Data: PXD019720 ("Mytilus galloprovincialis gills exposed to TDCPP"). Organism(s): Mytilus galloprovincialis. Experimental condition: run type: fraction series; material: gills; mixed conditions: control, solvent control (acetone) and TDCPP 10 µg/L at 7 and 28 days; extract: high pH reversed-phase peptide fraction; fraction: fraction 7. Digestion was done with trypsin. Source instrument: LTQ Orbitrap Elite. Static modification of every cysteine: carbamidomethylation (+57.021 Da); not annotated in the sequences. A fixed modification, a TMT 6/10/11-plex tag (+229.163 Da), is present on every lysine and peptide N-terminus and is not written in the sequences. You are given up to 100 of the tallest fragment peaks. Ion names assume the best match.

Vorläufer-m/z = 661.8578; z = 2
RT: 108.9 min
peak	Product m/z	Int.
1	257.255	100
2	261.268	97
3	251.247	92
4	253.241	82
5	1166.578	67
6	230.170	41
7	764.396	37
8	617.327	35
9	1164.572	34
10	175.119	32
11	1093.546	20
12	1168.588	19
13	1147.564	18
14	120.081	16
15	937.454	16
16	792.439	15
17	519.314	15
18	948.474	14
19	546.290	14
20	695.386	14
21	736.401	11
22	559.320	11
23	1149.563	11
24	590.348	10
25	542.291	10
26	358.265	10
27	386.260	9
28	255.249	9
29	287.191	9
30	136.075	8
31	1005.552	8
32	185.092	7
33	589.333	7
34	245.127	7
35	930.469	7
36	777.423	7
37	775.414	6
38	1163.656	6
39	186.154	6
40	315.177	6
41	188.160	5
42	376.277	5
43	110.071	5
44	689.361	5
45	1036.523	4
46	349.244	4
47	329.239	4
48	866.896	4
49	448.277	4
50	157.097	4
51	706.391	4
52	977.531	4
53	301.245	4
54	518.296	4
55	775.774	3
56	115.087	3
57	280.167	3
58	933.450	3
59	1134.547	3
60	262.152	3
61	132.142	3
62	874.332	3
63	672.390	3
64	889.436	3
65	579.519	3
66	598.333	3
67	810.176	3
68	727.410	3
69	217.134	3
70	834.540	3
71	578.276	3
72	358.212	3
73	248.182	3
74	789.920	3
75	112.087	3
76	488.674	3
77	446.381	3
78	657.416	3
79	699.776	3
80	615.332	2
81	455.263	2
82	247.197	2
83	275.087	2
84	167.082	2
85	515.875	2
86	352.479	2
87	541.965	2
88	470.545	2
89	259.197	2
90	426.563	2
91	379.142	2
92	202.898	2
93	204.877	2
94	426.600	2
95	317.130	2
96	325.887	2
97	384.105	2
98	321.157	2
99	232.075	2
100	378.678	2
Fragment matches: immonium R-NH3 (112.087), immonium F (120.081), y1 (175.119), cleaved tag (230.170), y2-NH3 (245.127), a1 (259.197), y2 (262.152), y5^2 (280.167), b1 (287.191), y3-NH3 (358.212), a2 (358.265), internal-CAF (379.142), b2 (386.260), a3 (518.296), y5-NH3 (542.291), b3 (546.290), y5 (559.320), a4 (589.333), b4 (617.327), y6-NH3 (689.361), y6 (706.391), a5 (736.401), b5 (764.396), y7 (777.423), b7-H2O (930.469), y8 (937.454), b7 (948.474), y9 (1036.523)
Interpretation: GVCAFPSISR 99%
Formula: C55[13C]4H96N15[15N]O16S | Theoretical neutral mass: 1321.7015 Da | Share of listed intensity explained: 29% | Bond coverage: 8 of 9 | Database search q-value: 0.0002 | Protein match: Hydrocephalus-inducing protein (MGAL_10B001985, A0A8B6ER63) | Organism: Mytilus galloprovincialis | Neutral mass: 1321.701 Da | Residues whose order the peaks leave open: P6-S7